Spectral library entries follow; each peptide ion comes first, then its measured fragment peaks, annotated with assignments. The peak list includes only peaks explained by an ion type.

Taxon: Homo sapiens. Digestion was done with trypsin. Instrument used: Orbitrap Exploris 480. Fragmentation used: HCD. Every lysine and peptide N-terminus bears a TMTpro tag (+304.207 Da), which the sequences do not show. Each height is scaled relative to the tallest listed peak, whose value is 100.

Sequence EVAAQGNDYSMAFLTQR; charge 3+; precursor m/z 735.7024
(120.081 100) Imm-F
(136.076 62) Imm-Y
(158.093 14) y1-17
(175.119 60) y1
(305.215 66) cleaved tag
(404.225 11) y3
(434.258 24) b1
(533.325 84) b2
(604.363 63) b3
(664.381 12) y5
(675.400 38) b4
(803.457 13) b5
(866.456 14) y7
(953.489 24) y8
Reliability: 0.99

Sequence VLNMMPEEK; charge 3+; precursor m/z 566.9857
(305.214 81) cleaved tag
(404.283 40) b1
(451.319 65) y1
(517.367 36) b2
(580.362 17) y2
(631.409 100) b3
(709.405 19) y3
(762.450 29) b4
(806.461 33) y4
Reliability: 0.99

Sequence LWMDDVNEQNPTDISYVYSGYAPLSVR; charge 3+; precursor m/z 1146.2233
(136.076 30) Imm-Y
(175.119 49) y1
(296.124 33) int(PTD-18)
(305.215 29) cleaved tag
(314.135 62) int(PTD)
(418.298 78) b1
(554.329 21) y5-17
(571.357 71) y5
(604.378 54) b2
(642.392 27) y6
(735.417 32) b3
(850.443 32) b4
(862.475 28) y8
(949.510 58) y9
(965.475 93) b5
(1064.538 32) b6
(1112.574 100) y10
(1178.582 42) b7
(1211.640 29) y11
(1212.645 30) y11 isotope
(1307.626 32) b8
(1374.712 24) y12
(1461.739 48) y13
Reliability: 0.99